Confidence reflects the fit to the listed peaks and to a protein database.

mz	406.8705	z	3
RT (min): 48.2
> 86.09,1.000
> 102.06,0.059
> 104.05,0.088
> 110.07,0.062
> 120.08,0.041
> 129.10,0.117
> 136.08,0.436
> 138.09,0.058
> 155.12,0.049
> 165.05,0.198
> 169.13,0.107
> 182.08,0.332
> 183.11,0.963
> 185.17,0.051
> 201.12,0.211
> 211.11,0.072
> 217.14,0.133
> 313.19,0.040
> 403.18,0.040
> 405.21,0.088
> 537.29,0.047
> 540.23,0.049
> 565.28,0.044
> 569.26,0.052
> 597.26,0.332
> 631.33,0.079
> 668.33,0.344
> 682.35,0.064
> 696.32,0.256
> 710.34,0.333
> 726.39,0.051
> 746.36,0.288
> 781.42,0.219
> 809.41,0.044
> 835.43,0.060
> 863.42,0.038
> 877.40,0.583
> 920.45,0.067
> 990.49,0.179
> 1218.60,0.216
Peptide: EVIMDRHGVY (prob. 99%)
Modifications: none
Chemical formula: C53H83N15O16S
Intensity explained: 51%
Backbone bonds with an ion: 5 of 9
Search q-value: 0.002
Fragment matches: 86.09 (immonium L/I) | 102.06 (a1) | 104.05 (immonium M) | 110.07 (immonium H) | 136.08 (immonium Y) | 182.08 (y1) | 201.12 (a2) | 211.11 (b2-H2O) | 403.18 (int. MDR) | 540.23 (int. MDRH) | 631.33 (y5) | 746.36 (y6) | 863.42 (b7-H2O) | 877.40 (y7) | 920.45 (b8-H2O) | 990.49 (y8) | 1218.60 (prec)

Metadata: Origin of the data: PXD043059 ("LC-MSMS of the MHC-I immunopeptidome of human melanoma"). Organism(s): Homo sapiens. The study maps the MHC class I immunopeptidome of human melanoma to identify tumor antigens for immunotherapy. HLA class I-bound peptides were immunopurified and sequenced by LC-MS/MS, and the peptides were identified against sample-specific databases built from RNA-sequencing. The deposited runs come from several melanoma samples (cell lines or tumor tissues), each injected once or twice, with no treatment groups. Experimental condition: extract: MHC class I immunoprecipitated peptides. Data were acquired on peptides that had not been treated with a protease. Data acquired on orbitrap.